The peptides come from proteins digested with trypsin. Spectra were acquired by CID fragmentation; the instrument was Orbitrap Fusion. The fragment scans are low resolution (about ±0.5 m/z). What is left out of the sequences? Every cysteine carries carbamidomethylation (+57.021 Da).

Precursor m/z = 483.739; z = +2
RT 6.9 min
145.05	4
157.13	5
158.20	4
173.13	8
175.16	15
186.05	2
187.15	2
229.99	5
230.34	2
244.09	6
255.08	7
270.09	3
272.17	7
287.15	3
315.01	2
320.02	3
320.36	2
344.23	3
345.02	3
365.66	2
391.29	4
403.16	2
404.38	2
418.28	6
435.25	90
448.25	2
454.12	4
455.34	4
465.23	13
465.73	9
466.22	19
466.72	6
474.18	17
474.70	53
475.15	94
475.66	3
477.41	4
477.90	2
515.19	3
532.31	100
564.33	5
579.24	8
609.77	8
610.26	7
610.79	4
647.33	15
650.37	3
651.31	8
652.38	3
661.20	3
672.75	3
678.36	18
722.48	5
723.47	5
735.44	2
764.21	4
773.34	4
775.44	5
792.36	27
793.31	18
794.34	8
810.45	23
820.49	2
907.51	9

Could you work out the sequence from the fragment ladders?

Charge 2+ and m/z 483.739 put the neutral mass of the precursor at 965.463 Da.

Start at 19.018 (water plus a proton) and follow the y series from the C-terminus:
y1 175.16: +156.14 = R
y ion 532.31: +357.15 = a gap, not read here
y ion 647.33: +115.02 = D
y ion 810.45: +163.12 = Y
Mass difference, last y ion to MH+: 156.02 = R

b ions in order from the N-terminus, measured from a proton (1.007):
b ion 435.25: +434.24 = a gap, not read here
b ion 579.24: +143.99 = a gap that fits G + S (order open)
b ion 678.36: +99.12 = V
b ion 792.36: +114.00 = N
Step from the last b ion to MH+ less water: 156.10 = R

What the steps support is RYD<143.99>VNR; they leave the rest open.

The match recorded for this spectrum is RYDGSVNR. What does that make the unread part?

GS accounts for the 143.99 gap (calc. 144.053).
Its calculated mass is 965.468 Da, and the precursor gives 965.463.

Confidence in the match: 0.99
Interpreted peaks: 157.13 = y1-H2O, 175.16 = y1, 272.17 = y2-NH3, 418.28 = b3-NH3, 435.25 = b3, 474.18 = b4-H2O, 474.70 = p-H2O++, 532.31 = y5, 579.24 = b5, 647.33 = y6, 650.37 = a6, 678.36 = b6, 775.44 = b7-NH3, 792.36 = b7, 810.45 = y7